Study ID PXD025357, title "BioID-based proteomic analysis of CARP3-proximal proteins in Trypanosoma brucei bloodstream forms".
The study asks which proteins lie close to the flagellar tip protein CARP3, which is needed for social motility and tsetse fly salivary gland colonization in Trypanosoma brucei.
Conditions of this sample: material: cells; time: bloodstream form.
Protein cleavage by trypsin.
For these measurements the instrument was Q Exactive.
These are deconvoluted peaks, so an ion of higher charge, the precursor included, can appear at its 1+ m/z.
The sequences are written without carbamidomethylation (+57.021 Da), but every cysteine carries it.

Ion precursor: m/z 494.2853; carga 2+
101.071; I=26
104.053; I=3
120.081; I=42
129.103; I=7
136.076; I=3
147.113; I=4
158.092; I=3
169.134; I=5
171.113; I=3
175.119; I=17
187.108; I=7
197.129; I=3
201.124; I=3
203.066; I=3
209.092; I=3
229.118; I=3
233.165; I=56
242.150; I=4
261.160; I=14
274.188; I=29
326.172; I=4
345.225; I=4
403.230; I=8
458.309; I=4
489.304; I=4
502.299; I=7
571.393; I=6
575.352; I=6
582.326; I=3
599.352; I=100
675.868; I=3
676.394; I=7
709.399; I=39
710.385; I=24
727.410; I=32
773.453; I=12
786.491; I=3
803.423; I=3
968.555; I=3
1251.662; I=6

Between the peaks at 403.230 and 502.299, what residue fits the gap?
Peak-to-peak difference 99.069; matches valine (V), residue mass 99.068.

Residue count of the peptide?
A total of 8 residues.

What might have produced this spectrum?
FIQPVEVR
Assignment confidence: 99%
Lower-ranked matches: n/a

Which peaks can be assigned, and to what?
175.119 y(1) +R | 274.188 y(2) +V | 403.230 y(3) +E | 502.299 y(4) +V | 599.352 y(5) +P | 727.410 y(6) +Q | 261.160 b(2) +FI | 158.092 y(1)-NH3 | 582.326 y(5)-NH3 | 709.399 y(6)-H2O | 710.385 y(6)-NH3 | 233.165 a(2) | 169.134 internal-PV-CO | 197.129 internal-PV | 201.124 internal-VE-CO | 229.118 internal-VE | 242.150 internal-IQ | 326.172 internal-PVE | 101.071 imm(Q) | 120.081 imm(F)

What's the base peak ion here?
m/z 599.352 is y(5): the last 5 residues (PVEVR), charge 1+.

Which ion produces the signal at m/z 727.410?
At m/z 727.410 the ion is y(6), which denotes the last 6 residues (QPVEVR), charge 1+.